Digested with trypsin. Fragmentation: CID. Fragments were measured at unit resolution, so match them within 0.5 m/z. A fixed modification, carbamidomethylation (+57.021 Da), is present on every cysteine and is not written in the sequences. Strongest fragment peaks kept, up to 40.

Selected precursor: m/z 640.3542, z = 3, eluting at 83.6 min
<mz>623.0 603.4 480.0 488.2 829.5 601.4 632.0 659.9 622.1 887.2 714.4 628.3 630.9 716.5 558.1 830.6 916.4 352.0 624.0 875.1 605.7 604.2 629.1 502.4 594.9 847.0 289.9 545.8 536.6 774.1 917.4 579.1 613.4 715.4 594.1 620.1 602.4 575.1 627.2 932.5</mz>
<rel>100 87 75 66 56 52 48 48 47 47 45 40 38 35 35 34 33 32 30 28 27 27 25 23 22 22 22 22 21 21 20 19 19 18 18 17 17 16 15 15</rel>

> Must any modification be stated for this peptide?
No, nothing to report.

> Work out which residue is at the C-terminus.
The residue is lysine (K).

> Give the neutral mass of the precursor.
1918.041 Da, calculated as (m/z − 1.00728) × 3.

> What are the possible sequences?
VALDHLPADASDILDILK
Match confidence: 99%

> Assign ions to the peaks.
488.2 (y4); 601.4 (y5); 714.4 (y6); 829.5 (y7); 916.4 (y8); 875.1 (y16(2+)); 932.5 (b9); 502.4 (b10(2+)); 545.8 (b11(2+)); 603.4 (b12(2+)); 659.9 (b13(2+)); 716.5 (b14(2+)); 774.1 (b15(2+)); 887.2 (b17(2+)); 602.4 (y5 13C); 715.4 (y6 13C); 917.4 (y8 13C)

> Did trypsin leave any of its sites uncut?
There are none.

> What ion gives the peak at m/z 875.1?
The peak at m/z 875.1 is the ion y16(2+), which here means the last 16 residues (LDHLPADASDILDILK), charge 2+.

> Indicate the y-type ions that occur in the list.
y4, y5, y6, y7, y8 and y16.